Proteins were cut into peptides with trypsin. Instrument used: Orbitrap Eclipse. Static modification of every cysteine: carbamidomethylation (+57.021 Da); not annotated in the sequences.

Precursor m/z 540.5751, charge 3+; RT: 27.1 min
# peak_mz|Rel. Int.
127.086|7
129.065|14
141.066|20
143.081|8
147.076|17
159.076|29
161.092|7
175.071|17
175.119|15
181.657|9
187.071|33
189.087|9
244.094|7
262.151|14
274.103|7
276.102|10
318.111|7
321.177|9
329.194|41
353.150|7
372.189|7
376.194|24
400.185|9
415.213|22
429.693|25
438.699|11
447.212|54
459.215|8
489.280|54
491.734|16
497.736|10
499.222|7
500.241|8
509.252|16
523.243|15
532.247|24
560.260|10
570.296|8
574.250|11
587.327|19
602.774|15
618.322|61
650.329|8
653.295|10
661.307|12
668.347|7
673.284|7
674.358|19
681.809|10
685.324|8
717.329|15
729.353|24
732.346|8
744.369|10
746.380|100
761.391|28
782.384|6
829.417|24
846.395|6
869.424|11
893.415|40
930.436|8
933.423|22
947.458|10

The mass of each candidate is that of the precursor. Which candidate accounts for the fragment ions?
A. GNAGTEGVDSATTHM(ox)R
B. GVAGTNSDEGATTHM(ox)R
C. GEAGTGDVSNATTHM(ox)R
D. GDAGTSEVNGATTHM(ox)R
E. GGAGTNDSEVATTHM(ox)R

Choice C, GEAGTGDVSNATTHM(ox)R. Count of matched b and y ions: 5 for A, 6 for B, 12 for C, 6 for D and 5 for E.

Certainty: 0.99
Explained peaks:
mz,ion
159.076,a2
175.119,y1
187.071,b2
459.215,y3
560.260,y4
602.774,y11^2
653.295,y12^2
661.307,y5
668.347,y6-CH4SO
673.284,y13-NH3^2
681.809,y13^2
685.324,y14-CH4SO^2
717.329,y14^2
732.346,y6
846.395,y7
869.424,y8-CH4SO
933.423,y8
Likely also present: STM(ox)QELNSR, 2+, precursor 541.25. Ions: b2 189.087, y2 262.151, y3 376.194, y4 489.280, y5 618.322, y6 746.380, y7 893.415